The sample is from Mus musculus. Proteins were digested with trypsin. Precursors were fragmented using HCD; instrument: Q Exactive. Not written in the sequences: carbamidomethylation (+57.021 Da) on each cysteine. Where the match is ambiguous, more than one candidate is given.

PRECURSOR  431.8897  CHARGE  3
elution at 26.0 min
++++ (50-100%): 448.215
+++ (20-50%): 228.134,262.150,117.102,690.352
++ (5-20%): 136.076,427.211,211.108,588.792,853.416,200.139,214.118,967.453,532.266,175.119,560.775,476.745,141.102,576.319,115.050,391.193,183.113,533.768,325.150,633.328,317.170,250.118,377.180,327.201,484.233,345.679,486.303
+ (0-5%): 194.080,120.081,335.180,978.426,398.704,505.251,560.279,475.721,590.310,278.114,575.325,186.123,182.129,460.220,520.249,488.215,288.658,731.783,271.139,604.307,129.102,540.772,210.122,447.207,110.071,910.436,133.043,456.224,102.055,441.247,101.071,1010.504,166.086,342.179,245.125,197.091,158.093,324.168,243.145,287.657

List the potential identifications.
VQVNYK[GG]GESR
Match confidence: firm

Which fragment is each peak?
mz,ion
175.12,y(1)
262.15,y(2)
391.19,y(3)
448.22,y(4)
690.35,y(5)
345.68,y(5)++
853.42,y(6)
427.21,y(6)++
967.45,y(7)
484.23,y(7)++
533.77,y(8)++
228.13,b(2)
327.20,b(3)
441.25,b(4)
604.31,b(5)
560.28,b(9)++
158.09,y(1)-NH3
245.13,y(2)-NH3
475.72,y(7)-NH3++
588.79,y(9)-H2O++
210.12,b(2)-H2O
211.11,b(2)-NH3
200.14,a(2)
186.12,int VN-CO
214.12,int VN
250.12,int NY-CO
278.11,int NY
342.18,int QVN
377.18,int VNY
520.25,int NYK[GG]
101.07,immonium Q
102.06,immonium E
136.08,immonium Y

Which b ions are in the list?
b2, b3, b4, b5 and b9.